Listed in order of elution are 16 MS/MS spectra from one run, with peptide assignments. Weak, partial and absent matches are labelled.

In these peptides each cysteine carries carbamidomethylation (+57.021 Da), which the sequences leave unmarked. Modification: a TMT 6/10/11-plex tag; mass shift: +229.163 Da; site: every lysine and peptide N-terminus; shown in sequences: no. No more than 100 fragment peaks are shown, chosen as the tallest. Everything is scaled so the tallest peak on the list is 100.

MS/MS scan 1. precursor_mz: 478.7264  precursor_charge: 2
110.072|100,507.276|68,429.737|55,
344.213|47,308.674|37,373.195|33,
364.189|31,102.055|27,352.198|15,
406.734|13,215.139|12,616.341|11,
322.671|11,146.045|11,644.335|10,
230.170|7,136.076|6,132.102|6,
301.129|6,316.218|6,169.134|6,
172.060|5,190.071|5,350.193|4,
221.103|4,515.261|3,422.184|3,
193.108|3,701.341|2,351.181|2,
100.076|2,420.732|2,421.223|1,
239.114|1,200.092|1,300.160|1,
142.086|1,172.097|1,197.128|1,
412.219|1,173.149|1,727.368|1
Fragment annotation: nothing assigned
Best hit: not identified

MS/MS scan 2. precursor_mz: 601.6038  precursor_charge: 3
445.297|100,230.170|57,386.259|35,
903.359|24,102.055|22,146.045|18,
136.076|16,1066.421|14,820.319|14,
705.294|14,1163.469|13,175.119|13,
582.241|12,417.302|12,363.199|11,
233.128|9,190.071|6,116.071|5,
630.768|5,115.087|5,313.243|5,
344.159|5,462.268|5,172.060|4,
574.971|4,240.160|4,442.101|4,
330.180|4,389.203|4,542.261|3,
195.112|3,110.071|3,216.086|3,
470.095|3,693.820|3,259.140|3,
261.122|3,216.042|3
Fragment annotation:
mz,ion
175.119,y1
462.268,y4
705.294,y5
820.319,y6
259.140,y2-NH3
903.359,y7-H3PO4
386.259,a2
136.076,Imm-Y
216.042,Imm-Y(ph)
230.170,whole tag
Best hit: SPFAAVT[Phospho]DY[Phospho]SVTR [55%]; or S[Phospho]PFAAVTDY[Phospho]SVTR [15%]

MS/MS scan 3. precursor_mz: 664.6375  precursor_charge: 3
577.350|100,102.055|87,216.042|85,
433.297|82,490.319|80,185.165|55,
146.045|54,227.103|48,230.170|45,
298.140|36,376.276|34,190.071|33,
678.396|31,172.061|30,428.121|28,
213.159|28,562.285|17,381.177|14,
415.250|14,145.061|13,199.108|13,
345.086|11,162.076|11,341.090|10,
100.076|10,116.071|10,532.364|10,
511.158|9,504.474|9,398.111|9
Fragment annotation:
mz,ion
376.276,y1
433.297,y2
577.350,y4
490.319,b2
216.042,Imm-Y(ph)
230.170,whole tag
Best hit: LFLS[Phospho]QGGY[Phospho]CGSGK [30%]

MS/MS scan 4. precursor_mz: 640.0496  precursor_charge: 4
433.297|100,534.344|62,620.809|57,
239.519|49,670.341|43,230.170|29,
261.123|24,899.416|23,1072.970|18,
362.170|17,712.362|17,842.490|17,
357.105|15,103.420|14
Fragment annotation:
mz,ion
433.297,y2
534.344,y3
620.809,b6++
670.341,b7++
712.362,b8-NH3++
230.170,whole tag
Best hit: SKGHY[Phospho]EVTGS[Phospho]DDETGK [55%]; or SKGHY[Phospho]EVT[Phospho]GSDDETGK [25%]

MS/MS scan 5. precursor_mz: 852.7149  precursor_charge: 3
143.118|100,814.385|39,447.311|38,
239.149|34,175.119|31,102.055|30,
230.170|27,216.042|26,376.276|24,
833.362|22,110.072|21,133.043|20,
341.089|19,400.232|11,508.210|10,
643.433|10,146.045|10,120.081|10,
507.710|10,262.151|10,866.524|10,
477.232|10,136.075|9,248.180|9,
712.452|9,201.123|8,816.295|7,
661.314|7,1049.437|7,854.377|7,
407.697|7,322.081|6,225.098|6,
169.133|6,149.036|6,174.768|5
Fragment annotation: nothing assigned
Best hit: none found

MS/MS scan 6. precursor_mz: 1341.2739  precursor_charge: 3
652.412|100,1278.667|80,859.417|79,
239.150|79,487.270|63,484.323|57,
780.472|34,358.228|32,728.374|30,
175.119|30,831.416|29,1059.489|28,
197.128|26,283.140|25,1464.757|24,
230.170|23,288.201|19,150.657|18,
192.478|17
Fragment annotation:
mz,ion
175.119,y1
288.201,y2
484.323,y4
652.412,y6
780.472,y7
1278.667,y12
1464.757,y13
358.228,b1
487.270,b2
728.374,b5
859.417,b6
1059.489,b8
831.416,a6
197.128,int. PV
283.140,int. PGQ
230.170,whole tag
Best hit: QEPSGMAEGAT[Phospho]TTDVDAGSLSY[Phospho]WPGQSEQPAPVLR [10%]; or QEPSGMAEGATTT[Phospho]DVDAGSLSY[Phospho]WPGQSEQPAPVLR [10%]; or QEPSGMAEGATTTDVDAGS[Phospho]LSY[Phospho]WPGQSEQPAPVLR [10%]; or QEPSGMAEGATTTDVDAGSLS[Phospho]Y[Phospho]WPGQSEQPAPVLR [10%]

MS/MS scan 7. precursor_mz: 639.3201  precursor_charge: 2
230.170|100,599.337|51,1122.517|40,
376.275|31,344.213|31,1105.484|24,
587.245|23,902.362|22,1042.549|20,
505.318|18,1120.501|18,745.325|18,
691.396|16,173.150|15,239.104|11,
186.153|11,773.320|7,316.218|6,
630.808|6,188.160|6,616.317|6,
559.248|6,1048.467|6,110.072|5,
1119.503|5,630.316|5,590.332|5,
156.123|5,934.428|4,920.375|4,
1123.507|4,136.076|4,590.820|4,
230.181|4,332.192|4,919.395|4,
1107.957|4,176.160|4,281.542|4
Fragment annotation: nothing assigned
Best hit: not identified

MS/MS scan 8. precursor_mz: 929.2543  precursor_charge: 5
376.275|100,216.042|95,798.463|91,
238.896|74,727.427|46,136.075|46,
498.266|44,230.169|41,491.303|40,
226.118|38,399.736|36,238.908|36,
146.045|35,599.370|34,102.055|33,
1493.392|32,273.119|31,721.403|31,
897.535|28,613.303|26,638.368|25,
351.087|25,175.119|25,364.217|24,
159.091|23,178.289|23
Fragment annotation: nothing assigned
Best hit: no reliable match

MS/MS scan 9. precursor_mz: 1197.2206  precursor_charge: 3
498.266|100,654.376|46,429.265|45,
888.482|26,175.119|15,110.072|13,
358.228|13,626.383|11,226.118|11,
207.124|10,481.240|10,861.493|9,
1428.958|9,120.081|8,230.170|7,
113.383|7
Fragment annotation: nothing assigned
Best hit: no reliable match

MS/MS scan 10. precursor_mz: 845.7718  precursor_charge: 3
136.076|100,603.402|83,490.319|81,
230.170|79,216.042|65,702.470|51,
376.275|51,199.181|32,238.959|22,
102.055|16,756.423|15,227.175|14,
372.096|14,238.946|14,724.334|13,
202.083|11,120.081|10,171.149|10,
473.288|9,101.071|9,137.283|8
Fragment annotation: nothing assigned
Best hit: none found

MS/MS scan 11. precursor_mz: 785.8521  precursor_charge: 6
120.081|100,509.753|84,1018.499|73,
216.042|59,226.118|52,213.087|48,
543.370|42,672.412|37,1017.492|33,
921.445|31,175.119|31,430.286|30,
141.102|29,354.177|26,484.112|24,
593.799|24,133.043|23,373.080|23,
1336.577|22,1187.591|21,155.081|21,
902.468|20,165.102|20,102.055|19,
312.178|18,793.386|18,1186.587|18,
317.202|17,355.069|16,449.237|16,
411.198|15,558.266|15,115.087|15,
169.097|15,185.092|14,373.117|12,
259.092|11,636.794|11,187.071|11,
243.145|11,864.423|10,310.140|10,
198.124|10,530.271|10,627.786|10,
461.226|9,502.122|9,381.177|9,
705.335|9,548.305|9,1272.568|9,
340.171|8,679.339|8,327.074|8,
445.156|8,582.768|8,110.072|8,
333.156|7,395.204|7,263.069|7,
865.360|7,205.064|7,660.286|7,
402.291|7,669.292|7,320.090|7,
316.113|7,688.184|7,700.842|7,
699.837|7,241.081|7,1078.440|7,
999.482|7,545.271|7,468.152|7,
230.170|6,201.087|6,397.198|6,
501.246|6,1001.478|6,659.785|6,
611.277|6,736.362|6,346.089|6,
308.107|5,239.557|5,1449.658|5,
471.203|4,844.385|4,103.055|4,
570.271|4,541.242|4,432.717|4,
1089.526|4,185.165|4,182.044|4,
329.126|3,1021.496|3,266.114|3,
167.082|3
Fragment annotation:
mz,ion
175.119,y1
312.178,y2
449.237,y3
548.305,y4
679.339,y5
736.362,y6
793.386,y7
397.198,y7++
864.423,y8
432.717,y8++
921.445,y9
461.226,y9++
1018.499,y10
509.753,y10++
1089.526,y11
545.271,y11++
1186.587,y12
593.799,y12++
699.837,y14++
317.202,b1
430.286,b2
543.370,b3
672.412,b4
902.468,b6
1017.492,b7
1336.577,b10
1449.658,b11
1001.478,y10-NH3
844.385,y16-H2O++
999.482,b7-H2O
402.291,a2
141.102,int. PA-CO
155.081,int. PG
169.097,int. PA
185.092,int. PD-CO
187.071,int. DA
198.124,int. PQ-CO
201.087,int. AE
205.064,int. M[Oxidation]G
213.087,int. PD
226.118,int. PQ
241.081,int. EE-H2O
259.092,int. EE
263.069,int. DM[Oxidation]
308.107,int. FC
310.140,int. PDP
316.113,int. DAE
320.090,int. DM[Oxidation]G
333.156,int. QGF
346.089,int. DDD
354.177,int. PQQ
355.069,int. EY[Phospho]-H2O
373.080,int. EY[Phospho]
373.117,int. CPD
381.177,int. PDPA
411.198,int. PQQG
445.156,int. DAEE
471.203,int. PGAGGM
484.112,int. EEY[Phospho]-H2O
502.122,int. EEY[Phospho]
558.266,int. PQQGF
705.335,int. PQQGFF
102.055,Imm-E
110.072,Imm-H
120.081,Imm-F
133.043,Imm-C(cam)
216.042,Imm-Y(ph)
230.170,whole tag
1187.591,y12 isotope
Best hit: SLLEDDDM[Oxidation]GDLVDAEEY[Phospho]LVPQQGFFCPDPAPGAGGMVHHR [99%]
Intensity explained: 85%

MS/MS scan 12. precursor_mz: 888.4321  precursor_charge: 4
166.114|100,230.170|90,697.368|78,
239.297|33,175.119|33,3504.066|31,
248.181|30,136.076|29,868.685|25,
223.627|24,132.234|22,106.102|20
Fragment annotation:
mz,ion
175.119,y1
166.114,y2++
223.627,y3++
697.368,b8++
136.076,Imm-Y
230.170,whole tag
Best hit: SQSEYKPDTPQSGLEY[Phospho]SGIQELEDRR [30%]; or SQSEYKPDT[Phospho]PQSGLEYSGIQELEDRR [15%]

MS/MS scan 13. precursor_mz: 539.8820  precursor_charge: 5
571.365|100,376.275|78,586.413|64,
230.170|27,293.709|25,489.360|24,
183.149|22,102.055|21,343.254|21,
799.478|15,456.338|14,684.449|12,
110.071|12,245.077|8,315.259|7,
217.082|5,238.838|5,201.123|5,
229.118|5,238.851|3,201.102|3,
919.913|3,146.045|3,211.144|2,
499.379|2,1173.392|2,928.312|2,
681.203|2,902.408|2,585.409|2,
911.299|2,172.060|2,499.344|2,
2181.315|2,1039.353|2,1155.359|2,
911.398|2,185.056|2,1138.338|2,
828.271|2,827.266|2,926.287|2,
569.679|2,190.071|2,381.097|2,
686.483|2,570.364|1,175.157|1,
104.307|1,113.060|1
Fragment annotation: nothing assigned
Best hit: unidentified

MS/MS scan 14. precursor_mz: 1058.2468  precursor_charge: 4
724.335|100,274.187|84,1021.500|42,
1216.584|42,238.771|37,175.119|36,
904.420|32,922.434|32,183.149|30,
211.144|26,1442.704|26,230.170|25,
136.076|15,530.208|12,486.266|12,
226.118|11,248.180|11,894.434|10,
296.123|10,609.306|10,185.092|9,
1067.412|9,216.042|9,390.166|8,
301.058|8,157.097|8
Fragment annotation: nothing assigned
Best hit: none found

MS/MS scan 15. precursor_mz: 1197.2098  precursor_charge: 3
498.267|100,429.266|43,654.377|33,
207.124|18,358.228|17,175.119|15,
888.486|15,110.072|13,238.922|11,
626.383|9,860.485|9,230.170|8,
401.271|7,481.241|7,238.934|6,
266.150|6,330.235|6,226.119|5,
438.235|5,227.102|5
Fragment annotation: nothing assigned
Best hit: no reliable match

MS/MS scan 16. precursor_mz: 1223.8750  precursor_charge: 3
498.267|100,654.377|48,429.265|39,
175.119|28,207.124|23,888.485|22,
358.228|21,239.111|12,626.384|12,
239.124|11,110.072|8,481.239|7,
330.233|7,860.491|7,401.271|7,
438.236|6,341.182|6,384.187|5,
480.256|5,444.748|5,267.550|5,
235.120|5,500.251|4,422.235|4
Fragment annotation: nothing assigned
Best hit: none found

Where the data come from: This one is from Homo sapiens. Tryptic digestion, phosphotyrosine immunoprecipitation followed by IMAC enrichment; label-free LC-MS/MS on a Q Exactive. The sample: material: epithelial cells; health: HER2-positive breast cancer; extract: phosphotyrosine immunoprecipitation and IMAC phosphopeptide enrichment. The peptides result from digestion with trypsin. For these measurements the instrument was Q Exactive and fragmentation was done by HCD.